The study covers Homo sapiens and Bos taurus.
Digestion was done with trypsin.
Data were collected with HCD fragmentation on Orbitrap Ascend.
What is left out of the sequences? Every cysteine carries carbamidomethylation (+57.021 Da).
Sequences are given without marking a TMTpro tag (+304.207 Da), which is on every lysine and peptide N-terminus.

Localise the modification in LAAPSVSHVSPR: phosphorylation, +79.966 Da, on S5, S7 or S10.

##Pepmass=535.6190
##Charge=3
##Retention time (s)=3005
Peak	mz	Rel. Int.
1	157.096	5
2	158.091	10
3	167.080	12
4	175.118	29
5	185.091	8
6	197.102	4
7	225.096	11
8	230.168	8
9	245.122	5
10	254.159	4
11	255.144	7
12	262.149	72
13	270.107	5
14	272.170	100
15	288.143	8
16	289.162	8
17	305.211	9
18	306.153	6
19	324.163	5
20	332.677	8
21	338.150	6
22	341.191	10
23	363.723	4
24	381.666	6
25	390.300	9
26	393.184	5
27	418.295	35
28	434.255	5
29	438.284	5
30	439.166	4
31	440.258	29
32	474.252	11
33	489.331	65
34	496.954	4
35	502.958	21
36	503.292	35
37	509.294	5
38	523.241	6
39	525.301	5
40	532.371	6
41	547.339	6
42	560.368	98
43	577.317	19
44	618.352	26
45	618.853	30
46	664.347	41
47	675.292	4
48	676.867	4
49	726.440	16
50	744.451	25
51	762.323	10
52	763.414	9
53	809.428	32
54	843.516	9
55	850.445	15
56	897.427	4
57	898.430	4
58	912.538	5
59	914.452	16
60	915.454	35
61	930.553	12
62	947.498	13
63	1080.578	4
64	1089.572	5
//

Judged by y5++ at 338.150, y3 at 439.166 and b7 at 930.553, the fit is to S10 and not to S7. Putting the modification on S10 matches b5 at 744.451, y6 at 762.323 and b7 at 930.553; putting it on S5 does not. The site turns out to be S10: LAAPSVSHVS[Phospho]PR.

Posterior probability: 0.99
Marked peaks:
int. PS-CO	157.10
y1-NH3	158.09
int. PS-H2O	167.08
y1	175.12
int. PS	185.09
int. SH-CO	197.10
int. SH	225.10
y2-H2O	254.16
y2-NH3	255.14
y2	272.17
y5-H3PO4++	289.16
cleaved tag	305.21
int. VSH-H2O	306.15
int. VSH	324.16
y6-H3PO4++	332.68
y5++	338.15
y3-H3PO4	341.19
y6++	381.67
a1	390.30
b1	418.30
y3	439.17
y4-H3PO4	440.26
y9-H3PO4++	474.25
b2	489.33
p-H3PO4+++	502.96
p-H3PO4+++ isotope	503.29
y9++	523.24
b8-H2O++	525.30
a3	532.37
b3	560.37
y5-H3PO4	577.32
b10-H3PO4++	618.35
b10-H3PO4++ isotope	618.85
y6-H3PO4	664.35
y5	675.29
b5-H2O	726.44
b5	744.45
y6	762.32
y7-H3PO4	763.41
b6	843.52
y8-H3PO4	850.45
b7-H2O	912.54
b7	930.55
y9-H3PO4	947.50
y11-H3PO4	1089.57